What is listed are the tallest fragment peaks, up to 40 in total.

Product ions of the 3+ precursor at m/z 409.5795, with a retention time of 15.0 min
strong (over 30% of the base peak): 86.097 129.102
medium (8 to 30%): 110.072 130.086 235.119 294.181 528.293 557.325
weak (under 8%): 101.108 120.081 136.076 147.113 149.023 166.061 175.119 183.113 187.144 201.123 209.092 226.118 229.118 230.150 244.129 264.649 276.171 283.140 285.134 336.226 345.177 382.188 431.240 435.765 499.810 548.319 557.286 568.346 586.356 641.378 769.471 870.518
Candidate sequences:
1. IDKTKLPHFK | high, 99%
Chemical formula: C58H95N15O14; Precursor mass error: -1.3 ppm; Explained intensity: 89%; Bond coverage: 9 of 9; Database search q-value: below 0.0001; Species: Aliivibrio salmonicida; Precursor neutral mass: 1225.717 Da
Fragment annotation: 147.11 = y1, 294.18 = y2, 431.24 = y3, 528.29 = y4, 264.65 = y4++, 641.38 = y5, 769.47 = y6, 870.52 = y7, 435.77 = y7++, 499.81 = y8++, 557.33 = y9++, 229.12 = b2, 586.36 = b5, 129.10 = y1-H2O, 130.09 = y1-NH3, 276.17 = y2-H2O, 548.32 = y9-H2O++, 568.35 = b5-H2O, 201.12 = a2, 230.15 = internal-KT, 235.12 = internal-PH, 244.13 = internal-DK, 285.13 = internal-HF, 345.18 = internal-DKT, 382.19 = internal-PHF, 86.10 = immonium L/I, 101.11 = immonium K, 110.07 = immonium H, 120.08 = immonium F

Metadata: The sample was taken from Aliivibrio salmonicida LFI1238. Recorded for this sample: strain: LFI1238; medium: minimal medium with 1% beta-chitin as sole carbon source; time: mid-exponential phase. Enzymatic digestion was performed using trypsin. Data were collected with HCD fragmentation on Q Exactive.